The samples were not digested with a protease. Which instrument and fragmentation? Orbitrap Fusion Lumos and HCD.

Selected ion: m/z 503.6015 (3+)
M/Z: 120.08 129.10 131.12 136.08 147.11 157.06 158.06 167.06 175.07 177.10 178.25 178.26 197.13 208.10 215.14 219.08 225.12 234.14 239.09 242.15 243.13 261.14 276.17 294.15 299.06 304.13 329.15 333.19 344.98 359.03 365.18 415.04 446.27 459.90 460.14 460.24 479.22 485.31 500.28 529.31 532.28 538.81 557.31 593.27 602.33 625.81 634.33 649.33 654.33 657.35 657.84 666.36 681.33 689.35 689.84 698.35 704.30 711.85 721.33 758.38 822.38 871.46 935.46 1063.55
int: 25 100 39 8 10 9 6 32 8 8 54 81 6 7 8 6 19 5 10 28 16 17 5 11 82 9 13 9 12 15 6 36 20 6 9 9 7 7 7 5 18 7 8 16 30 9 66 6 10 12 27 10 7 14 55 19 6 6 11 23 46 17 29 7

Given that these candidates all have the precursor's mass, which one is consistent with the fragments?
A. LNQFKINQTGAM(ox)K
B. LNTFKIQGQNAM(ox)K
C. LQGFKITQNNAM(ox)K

Answer: C
Looking at matched b and y ions, we get 4 for A, 5 for B and 13 for C.

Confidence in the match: secure
Labelled peaks: F immonium = 120.08, y1-H2O+ = 129.10, y1+ = 147.11, b2-NH3+ = 225.12, b2+ = 242.15, y2+ = 294.15, internal GFK = 333.19, y3+ = 365.18, internal GFKI = 446.27, y4+ = 479.22, y9-CH4SO++ = 500.28, y9++ = 532.28, b5-NH3+ = 557.31, y5+ = 593.27, y11-CH4SO++ = 602.33, y11-NH3++ = 625.81, y11++ = 634.33, y12-CH4SO++ = 666.36, y12-H2O++ = 689.35, y12-NH3++ = 689.84, y12++ = 698.35, y6-NH3+ = 704.30, y6+ = 721.33, y7-CH4SO+ = 758.38, y7+ = 822.38, y8-CH4SO+ = 871.46, y8+ = 935.46, y9+ = 1063.55